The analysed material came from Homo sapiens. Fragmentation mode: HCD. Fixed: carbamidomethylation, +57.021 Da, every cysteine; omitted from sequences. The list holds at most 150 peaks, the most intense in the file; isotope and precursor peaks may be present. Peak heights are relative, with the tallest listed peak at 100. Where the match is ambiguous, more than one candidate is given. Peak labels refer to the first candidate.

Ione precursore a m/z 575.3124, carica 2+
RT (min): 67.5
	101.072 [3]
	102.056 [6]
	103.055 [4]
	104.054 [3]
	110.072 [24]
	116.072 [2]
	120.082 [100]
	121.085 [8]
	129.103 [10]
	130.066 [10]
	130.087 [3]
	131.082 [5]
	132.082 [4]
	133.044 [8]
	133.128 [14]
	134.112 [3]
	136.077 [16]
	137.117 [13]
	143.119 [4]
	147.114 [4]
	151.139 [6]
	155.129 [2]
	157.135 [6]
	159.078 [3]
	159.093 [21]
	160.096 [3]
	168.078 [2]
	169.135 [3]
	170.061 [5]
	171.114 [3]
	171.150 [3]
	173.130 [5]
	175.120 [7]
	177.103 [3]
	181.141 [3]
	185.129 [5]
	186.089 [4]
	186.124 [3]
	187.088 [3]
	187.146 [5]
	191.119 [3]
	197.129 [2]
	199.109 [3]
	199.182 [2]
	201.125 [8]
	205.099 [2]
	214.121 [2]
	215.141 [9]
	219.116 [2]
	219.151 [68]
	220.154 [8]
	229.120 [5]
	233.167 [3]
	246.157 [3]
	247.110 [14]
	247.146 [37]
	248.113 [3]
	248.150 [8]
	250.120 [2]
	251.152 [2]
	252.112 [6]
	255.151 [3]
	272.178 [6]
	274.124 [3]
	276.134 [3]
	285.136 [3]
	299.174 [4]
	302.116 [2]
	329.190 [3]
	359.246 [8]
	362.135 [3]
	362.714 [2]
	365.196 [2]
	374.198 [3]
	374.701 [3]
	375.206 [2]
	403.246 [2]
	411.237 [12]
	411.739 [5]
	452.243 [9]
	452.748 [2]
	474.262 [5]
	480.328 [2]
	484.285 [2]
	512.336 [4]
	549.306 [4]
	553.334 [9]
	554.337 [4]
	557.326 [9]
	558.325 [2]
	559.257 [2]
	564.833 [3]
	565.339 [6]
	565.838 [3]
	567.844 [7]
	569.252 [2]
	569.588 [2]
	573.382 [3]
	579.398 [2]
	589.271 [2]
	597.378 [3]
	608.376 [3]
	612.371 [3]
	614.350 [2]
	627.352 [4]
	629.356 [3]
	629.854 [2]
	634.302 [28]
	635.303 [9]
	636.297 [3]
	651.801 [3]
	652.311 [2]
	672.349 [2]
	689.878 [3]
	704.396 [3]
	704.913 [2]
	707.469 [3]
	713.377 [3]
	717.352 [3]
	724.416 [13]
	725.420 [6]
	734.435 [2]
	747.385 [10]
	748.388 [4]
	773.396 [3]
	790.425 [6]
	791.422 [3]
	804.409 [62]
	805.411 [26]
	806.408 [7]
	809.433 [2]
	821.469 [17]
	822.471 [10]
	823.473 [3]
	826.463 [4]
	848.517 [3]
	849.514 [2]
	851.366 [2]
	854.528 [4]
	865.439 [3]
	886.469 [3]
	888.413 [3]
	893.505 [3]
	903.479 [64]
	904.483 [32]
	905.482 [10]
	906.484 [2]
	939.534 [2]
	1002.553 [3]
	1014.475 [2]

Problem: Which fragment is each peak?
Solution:
175.120: y1 +R
246.157: y2 +A
359.246: y3 +L
634.302: y5 +CD
747.385: y6 +I
374.198: y6 2+
804.409: y7 +G
903.479: y8 +V
452.243: y8 2+
1002.553: y9 +V
247.146: b2 +FV
365.196: y6-H2O 2+
219.151: a2
143.119: internal GI-CO
157.135: internal LA-CO
171.114: internal GI
185.129: internal LA
201.125: internal DL-CO
229.120: internal DL
274.124: internal IC
120.082: imm(F)
133.044: imm(C(cam))
121.085: imm(F) isotope
220.154: a2 isotope
248.150: b2 isotope
374.701: y6 2+ isotope
375.206: y6 2+ 2nd isotope
452.748: y8 2+ isotope
635.303: y5 isotope
748.388: y6 isotope
805.411: y7 isotope
806.408: y7 2nd isotope
904.483: y8 isotope
905.482: y8 2nd isotope
906.484: y8 3rd isotope

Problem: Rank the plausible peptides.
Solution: FVVGICDLAR
P(correct): 0.99